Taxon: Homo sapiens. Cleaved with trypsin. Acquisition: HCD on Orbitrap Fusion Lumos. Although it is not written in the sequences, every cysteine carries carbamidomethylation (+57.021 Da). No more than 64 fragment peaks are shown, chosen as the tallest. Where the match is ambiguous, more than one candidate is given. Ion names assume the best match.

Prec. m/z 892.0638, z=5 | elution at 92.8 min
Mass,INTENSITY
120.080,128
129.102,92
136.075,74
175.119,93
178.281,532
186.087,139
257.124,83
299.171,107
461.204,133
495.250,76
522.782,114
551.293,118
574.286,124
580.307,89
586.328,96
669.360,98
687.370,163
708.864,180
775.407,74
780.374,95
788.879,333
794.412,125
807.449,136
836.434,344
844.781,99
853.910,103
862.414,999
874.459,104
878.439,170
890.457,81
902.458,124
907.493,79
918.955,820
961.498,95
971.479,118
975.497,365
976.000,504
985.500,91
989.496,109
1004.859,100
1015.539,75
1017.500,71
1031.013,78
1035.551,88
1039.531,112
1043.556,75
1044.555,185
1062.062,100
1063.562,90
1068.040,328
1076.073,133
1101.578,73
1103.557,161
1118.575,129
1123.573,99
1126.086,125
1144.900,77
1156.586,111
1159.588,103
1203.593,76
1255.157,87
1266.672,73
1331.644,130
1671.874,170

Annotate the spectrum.
862.414 -> y14++, 918.955 -> y15++, 976.000 -> y16++ 13C, 975.497 -> y16++, 836.434 -> b15++, 788.879 -> y13++, 1068.040 -> y18++, 1044.555 -> y8+, 708.864 -> y12++, 1671.874 -> b15+, 687.370 -> b6+, 1103.557 -> y19++, 186.087 -> GQ internal, 461.204 -> b4+, 1331.644 -> b12+, 120.080 -> Imm-F, 794.412 -> y6+, 1126.086 -> b21++, 574.286 -> b5+, 902.458 -> b8+, 551.293 -> y4+, 971.479 -> b9-H2O+, 522.782 -> y8++, 1039.531 -> y17++, 1156.586 -> y31+++, 989.496 -> b9+, 299.171 -> LGQ internal, 853.910 -> y14-NH3++, 1159.588 -> y9+, 1004.859 -> y27+++, 1062.062 -> b20++, 1123.573 -> y30+++, 669.360 -> b6-H2O+, 961.498 -> a9+, 780.374 -> y13-NH3++, 175.119 -> y1+, 580.307 -> PPSLGQ internal, 257.124 -> GQA internal, 907.493 -> y7+, 1031.013 -> y17-NH3++, 1203.593 -> b11+, 136.075 -> Imm-Y

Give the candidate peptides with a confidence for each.
1) TPDFLLSQSVDQLARPPSLGQAGQLIFCGSIDHLKDNVYR [probable]

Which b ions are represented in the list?
b4, b5, b6, b8, b9, b11, b12, b15, b20 and b21.